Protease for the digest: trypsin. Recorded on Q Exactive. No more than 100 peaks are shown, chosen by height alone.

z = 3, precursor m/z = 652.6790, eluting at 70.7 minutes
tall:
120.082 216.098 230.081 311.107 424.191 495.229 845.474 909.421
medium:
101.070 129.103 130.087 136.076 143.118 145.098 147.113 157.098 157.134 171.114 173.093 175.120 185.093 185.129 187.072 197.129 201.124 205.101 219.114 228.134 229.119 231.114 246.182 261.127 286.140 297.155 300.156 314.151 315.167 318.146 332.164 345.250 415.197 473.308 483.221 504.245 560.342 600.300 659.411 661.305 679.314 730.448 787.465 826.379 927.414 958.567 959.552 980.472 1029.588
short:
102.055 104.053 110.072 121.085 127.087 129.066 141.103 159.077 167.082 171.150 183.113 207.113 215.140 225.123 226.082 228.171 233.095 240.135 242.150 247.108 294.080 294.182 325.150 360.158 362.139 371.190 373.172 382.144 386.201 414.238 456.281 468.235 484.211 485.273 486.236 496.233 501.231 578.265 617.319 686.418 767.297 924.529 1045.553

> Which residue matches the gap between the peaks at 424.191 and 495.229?
Subtraction gives 71.038, which matches the residue mass of alanine (A) (71.037).

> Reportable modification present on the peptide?
Yes. What should be reported: oxidation on M2.

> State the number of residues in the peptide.
It contains 18 residues.

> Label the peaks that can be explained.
{"147.113": "y1 +K", "246.182": "y2 +V", "345.250": "y3 +V", "473.308": "y4 +Q", "560.342": "y5 +S", "659.411": "y6 +V", "730.448": "y7 +A", "845.474": "y8 +D", "958.567": "y9 +L", "1029.588": "y10 +A", "311.107": "b2 +YM(ox)", "424.191": "b3 +I", "495.229": "b4 +A", "679.314": "b6 +PS", "826.379": "b7 +F", "129.103": "y1-H2O", "130.087": "y1-NH3", "228.171": "y2-H2O", "456.281": "y4-NH3", "414.238": "y8-H2O^2+", "247.108": "b2-CH4SO", "661.305": "b6-H2O", "909.421": "b8-H2O", "143.118": "int AV-CO", "145.098": "int TA-CO", "157.098": "int PS-CO", "157.134": "int IA-CO", "159.077": "int DA-CO", "167.082": "int PS-H2O", "171.114": "int AV", "173.093": "int TA", "185.093": "int PS", "185.129": "int IA", "187.072": "int DA", "201.124": "int LD-CO", "216.098": "int SQ", "228.134": "int QV", "229.119": "int LD", "261.127": "int M(ox)I", "286.140": "int DAV", "297.155": "int VSQ-H2O", "300.156": "int ALD", "315.167": "int VSQ", "332.164": "int M(ox)IA", "373.172": "int DAVS", "504.245": "int PSFTA", "101.070": "imm Q", "104.053": "imm M", "120.082": "imm F", "136.076": "imm Y", "121.085": "imm F iso1", "496.233": "b4 iso1"}

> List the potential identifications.
YM(ox)IAPSFTALDAVSQVVK, 99%

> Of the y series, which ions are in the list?
y1, y2, y3, y4, y5, y6, y7, y8, y9 and y10.

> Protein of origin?
Triosephosphate isomerase (tpiA, A0A0B7GU76, Treponema phagedenis), residues 37 to 54 (shared; other genes: 1).

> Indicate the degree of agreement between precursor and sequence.
Compared with the calculated m/z (652.6764), the error amounts to +4.0 ppm.

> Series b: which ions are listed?
b2, b3, b4, b6 and b7.